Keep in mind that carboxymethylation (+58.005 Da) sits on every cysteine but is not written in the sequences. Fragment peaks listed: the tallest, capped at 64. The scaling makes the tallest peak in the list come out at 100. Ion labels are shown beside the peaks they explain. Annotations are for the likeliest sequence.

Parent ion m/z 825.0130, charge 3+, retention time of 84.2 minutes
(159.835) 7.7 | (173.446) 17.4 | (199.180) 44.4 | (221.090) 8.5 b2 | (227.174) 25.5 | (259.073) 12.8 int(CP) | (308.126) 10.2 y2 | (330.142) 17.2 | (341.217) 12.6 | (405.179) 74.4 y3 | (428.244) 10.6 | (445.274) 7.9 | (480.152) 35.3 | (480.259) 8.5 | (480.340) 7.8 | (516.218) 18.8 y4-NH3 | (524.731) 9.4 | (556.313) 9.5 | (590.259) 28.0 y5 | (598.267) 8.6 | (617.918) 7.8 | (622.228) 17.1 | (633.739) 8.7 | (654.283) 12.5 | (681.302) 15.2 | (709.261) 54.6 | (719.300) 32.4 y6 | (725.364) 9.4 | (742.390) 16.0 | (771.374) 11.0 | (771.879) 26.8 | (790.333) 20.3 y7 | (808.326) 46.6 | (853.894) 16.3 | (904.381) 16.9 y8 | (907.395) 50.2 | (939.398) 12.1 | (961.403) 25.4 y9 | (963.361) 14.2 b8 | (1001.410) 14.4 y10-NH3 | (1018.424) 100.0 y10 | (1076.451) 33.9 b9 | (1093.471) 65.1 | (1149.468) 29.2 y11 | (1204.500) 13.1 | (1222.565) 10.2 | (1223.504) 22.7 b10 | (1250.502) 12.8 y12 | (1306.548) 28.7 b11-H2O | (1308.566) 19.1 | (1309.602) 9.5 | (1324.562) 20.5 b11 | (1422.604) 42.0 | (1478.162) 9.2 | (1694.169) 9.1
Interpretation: YGFCPHEALFTMGGNAEGQPCK [almost certain]
Elemental formula: C107H153N27O35S3; Theoretical neutral mass: 2472.0185 Da; Intensity explained: 43%; Bonds covered: 13 of 21; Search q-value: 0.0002; Source protein: 72 kDa type IV collagenase (MMP2, P08253)

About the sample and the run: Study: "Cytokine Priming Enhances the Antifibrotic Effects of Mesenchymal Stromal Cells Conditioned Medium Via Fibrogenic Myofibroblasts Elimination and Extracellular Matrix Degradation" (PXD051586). In terms of species, the sample is from Homo sapiens. Conditioned medium concentrated on 3 kDa filters, protein quantified by Bradford, trypsin digestion; label-free LC-MS/MS on Ultimate 3000 HPLC with Orbitrap Fusion; Mascot search against human SwissProt. Sample details: strain: adipose-derived mesenchymal stromal cells; material: conditioned medium; treatment: none (resting); extract: proteins retained on 3 kDa filter. The sample was digested using trypsin. The instrument in this experiment was Orbitrap Fusion.